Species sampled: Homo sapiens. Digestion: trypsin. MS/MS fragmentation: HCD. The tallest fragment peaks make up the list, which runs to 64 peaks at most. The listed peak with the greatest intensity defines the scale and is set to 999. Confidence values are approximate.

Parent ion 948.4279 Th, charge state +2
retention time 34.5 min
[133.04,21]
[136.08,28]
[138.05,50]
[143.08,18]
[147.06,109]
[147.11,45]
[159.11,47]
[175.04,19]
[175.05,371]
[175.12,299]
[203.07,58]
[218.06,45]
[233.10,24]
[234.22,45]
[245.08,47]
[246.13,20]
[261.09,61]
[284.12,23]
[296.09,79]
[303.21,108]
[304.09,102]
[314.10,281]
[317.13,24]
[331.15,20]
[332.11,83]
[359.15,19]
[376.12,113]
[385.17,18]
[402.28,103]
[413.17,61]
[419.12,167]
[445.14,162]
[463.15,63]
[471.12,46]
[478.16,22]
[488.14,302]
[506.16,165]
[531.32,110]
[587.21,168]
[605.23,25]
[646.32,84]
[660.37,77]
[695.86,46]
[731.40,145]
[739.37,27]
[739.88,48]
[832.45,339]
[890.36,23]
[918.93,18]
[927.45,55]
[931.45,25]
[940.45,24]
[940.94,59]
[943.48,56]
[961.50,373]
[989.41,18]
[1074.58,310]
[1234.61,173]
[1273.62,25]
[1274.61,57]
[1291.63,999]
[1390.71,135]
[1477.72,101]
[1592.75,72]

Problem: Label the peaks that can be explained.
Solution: 133.04 is C(cam) immonium, 147.06 is a1, 175.05 is b1, 175.12 is y1, 203.07 is int DS, 218.06 is int GC[Carbamidomethyl], 245.08 is int ED, 303.21 is y2, 304.09 is b2, 314.10 is int EDS-H2O, 317.13 is int VGC[Carbamidomethyl], 331.15 is int GC[Carbamidomethyl]L, 332.11 is int EDS, 359.15 is int DSVG, 402.28 is y3, 419.12 is b3, 478.16 is a4, 488.14 is b4-H2O, 506.16 is b4, 531.32 is y4, 587.21 is b5-H2O, 605.23 is b5, 646.32 is y11(2+), 660.37 is y5, 695.86 is y12(2+), 731.40 is y6, 739.37 is y13(2+), 832.45 is y7, 943.48 is y8-H2O, 961.50 is y8, 1074.58 is y9, 1234.61 is y10, 1273.62 is y11-H2O, 1274.61 is y11-NH3, 1291.63 is y11, 1390.71 is y12, 1477.72 is y13, 1592.75 is y14

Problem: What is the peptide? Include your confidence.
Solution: [Carbamyl]-MEDSVGC[Carbamidomethyl]LETAEEVKR [near certain]